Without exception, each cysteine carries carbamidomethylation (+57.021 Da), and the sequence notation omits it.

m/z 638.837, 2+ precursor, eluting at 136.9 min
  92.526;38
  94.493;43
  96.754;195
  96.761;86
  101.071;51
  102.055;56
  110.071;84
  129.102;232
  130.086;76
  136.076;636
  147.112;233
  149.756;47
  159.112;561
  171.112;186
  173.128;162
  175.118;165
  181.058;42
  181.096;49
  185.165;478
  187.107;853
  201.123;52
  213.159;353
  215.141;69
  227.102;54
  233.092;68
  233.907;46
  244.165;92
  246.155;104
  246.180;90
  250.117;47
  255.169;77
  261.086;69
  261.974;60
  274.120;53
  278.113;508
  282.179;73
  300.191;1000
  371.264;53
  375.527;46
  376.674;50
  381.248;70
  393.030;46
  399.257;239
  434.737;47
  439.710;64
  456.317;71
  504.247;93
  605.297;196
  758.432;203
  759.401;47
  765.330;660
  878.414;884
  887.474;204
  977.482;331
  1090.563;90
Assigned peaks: 175.118 y1, 246.155 y2, 504.247 y5, 605.297 y6, 765.330 y7, 878.414 y8, 439.710 y8^2, 977.482 y9, 1090.563 y10, 187.107 b2, 300.191 b3, 399.257 b4, 282.179 b3-H2O, 381.248 b4-H2O, 159.112 a2, 371.264 a4, 185.165 internal VL-CO, 213.159 internal VL, 274.120 internal LC
Match: SVLVLCTGNSAR, almost certain
Bond coverage: 8 of 11; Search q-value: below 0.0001; Source protein: Phosphotyrosine protein phosphatase I domain-containing protein (TRIADDRAFT_55145, B3RU39); Location: 6-17; Order taken from the database: S1-V2, G8-S10

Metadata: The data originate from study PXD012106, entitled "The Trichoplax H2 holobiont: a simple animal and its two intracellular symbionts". The biological source of the sample is Trichoplax sp. H2. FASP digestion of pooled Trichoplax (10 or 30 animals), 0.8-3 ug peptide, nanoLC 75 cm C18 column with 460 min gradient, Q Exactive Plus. Sample conditions: material: whole animals. Protease: trypsin. Fragmentation type: HCD.